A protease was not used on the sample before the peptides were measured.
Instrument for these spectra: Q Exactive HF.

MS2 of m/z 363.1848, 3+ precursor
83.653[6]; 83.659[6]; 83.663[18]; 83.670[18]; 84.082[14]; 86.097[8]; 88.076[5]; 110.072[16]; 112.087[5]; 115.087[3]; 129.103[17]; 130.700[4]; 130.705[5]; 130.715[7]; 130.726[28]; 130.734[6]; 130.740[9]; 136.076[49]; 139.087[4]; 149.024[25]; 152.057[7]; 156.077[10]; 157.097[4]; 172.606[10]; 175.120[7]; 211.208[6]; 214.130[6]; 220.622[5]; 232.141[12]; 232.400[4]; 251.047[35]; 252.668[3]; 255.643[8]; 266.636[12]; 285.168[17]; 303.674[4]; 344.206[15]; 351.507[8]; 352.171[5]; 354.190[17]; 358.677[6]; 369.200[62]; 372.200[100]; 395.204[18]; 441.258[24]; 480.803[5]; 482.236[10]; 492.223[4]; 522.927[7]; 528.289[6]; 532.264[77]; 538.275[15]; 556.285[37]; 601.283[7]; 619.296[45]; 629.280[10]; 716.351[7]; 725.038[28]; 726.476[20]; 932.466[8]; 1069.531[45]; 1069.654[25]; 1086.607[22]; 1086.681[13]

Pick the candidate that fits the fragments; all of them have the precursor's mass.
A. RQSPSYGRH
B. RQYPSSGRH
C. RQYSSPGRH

Answer: A
Matched b and y ions stand at 11 for A, 4 for B and 4 for C.

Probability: 99%
Annotated peaks: 110.072 [Imm-H], 112.087 [Imm-R-NH3], 136.076 [Imm-Y], 156.077 [y1], 214.130 [GR internal], 266.636 [y4++], 285.168 [b2], 344.206 [a3], 352.171 [y3-NH3], 354.190 [b3-H2O], 358.677 [y6++], 369.200 [y3], 372.200 [b3], 528.289 [a5], 532.264 [y4], 538.275 [b5-H2O], 556.285 [b5], 601.283 [y5-H2O], 619.296 [y5], 716.351 [y6], 932.466 [b8]